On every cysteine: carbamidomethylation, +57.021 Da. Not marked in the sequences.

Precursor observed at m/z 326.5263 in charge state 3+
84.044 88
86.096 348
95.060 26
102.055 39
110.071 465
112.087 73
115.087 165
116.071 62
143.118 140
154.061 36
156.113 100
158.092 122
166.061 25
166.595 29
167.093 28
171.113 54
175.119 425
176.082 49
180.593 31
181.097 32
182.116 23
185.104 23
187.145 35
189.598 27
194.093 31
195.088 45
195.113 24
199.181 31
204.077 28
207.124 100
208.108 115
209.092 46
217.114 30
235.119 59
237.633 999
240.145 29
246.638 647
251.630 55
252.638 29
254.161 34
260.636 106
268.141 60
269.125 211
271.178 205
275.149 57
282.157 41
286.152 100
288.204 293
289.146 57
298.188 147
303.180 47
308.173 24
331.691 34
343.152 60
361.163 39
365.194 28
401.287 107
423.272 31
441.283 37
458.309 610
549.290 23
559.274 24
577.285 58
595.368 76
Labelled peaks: 175.119 [y1 +R], 288.204 [y2 +L], 401.287 [y3 +I], 458.309 [y4 +G], 595.368 [y5 +H], 298.188 [y5 2+], 286.152 [b2 +ER], 260.636 [b4 2+ +PH], 577.285 [b5 +G], 289.146 [b5 2+], 158.092 [y1-NH3], 271.178 [y2-NH3], 441.283 [y4-NH3], 268.141 [b2-H2O], 269.125 [b2-NH3], 365.194 [b3-H2O], 251.630 [b4-H2O 2+], 559.274 [b5-H2O], 102.055 [a1], 549.290 [a5], 143.118 [int(GI-CO)], 167.093 [int(HG-CO)], 171.113 [int(GI)], 195.088 [int(HG)], 207.124 [int(PH-CO)], 235.119 [int(PH)], 254.161 [int(RP)], 308.173 [int(HGI)], 84.044 [imm E-H2O], 86.096 [imm L/I], 110.071 [imm H], 112.087 [imm R-NH3]
ID: ERPHGILR
Certainty: very strong
Formula: C42H72N16O11
Monoisotopic mass: 976.5566 Da
Explained intensity: 59%
Protein's organism: Toxoplasma gondii

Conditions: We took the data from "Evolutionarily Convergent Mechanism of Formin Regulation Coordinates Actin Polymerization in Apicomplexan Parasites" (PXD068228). The biological source of the sample is Toxoplasma gondii ME49. Bead-bound proteins boiled in reducing buffer, partly separated on 12% Bis-Tris gel, Coomassie-stained, excised, reduced, alkylated, trypsin-digested in gel; 2 h C18 nanoLC on Orbitrap Eclipse, data-dependent HCD MS2. Sample details: strain: ME49; extract: in-gel tryptic digest. Cleaved with trypsin. For these measurements the instrument was Orbitrap Eclipse.